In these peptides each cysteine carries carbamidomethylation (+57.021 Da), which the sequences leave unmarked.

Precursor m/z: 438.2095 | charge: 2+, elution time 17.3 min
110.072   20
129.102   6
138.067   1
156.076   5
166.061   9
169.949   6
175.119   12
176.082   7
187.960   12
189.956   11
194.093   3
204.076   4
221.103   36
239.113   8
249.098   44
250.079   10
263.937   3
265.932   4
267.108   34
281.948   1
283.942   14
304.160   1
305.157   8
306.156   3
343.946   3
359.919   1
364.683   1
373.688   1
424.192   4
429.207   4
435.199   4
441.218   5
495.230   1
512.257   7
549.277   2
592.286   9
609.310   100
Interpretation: EHPAHER 99%
Modifications: none; Elemental formula: C36H54N14O12; Monoisotopic mass: 874.4046 Da; Backbone bonds with an ion: 6 of 6; Protein match: Coatomer subunit beta (COPB1, P53618); Position in protein: 310-316; Precursor neutral mass: 874.404 Da; Residues whose order the peaks leave open: none
Peak assignments:
110.072   20 immonium H
129.102   6 ?
138.067   1 ?
156.076   5 ?
166.061   9 ?
169.949   6 ?
175.119   12 y1+
176.082   7 ?
187.960   12 ?
189.956   11 ?
194.093   3 ?
204.076   4 ?
221.103   36 ?
239.113   8 a2+
249.098   44 b2-H2O+
250.079   10 ?
263.937   3 ?
265.932   4 ?
267.108   34 b2+
281.948   1 ?
283.942   14 ?
304.160   1 y2+
305.157   8 y5++
306.156   3 int. HPA
343.946   3 ?
359.919   1 ?
364.683   1 y6-H2O++
373.688   1 y6++
424.192   4 y3-NH3+
429.207   4 precursor-H2O++
435.199   4 b4+
441.218   5 y3+
495.230   1 y4-NH3+
512.257   7 y4+
549.277   2 ?
592.286   9 y5-NH3+
609.310   100 y5+

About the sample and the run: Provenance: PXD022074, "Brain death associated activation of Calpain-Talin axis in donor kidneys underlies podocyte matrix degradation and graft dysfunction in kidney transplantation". Organism(s): Homo sapiens. enzyme=trypsin. Source instrument: Q Exactive HF.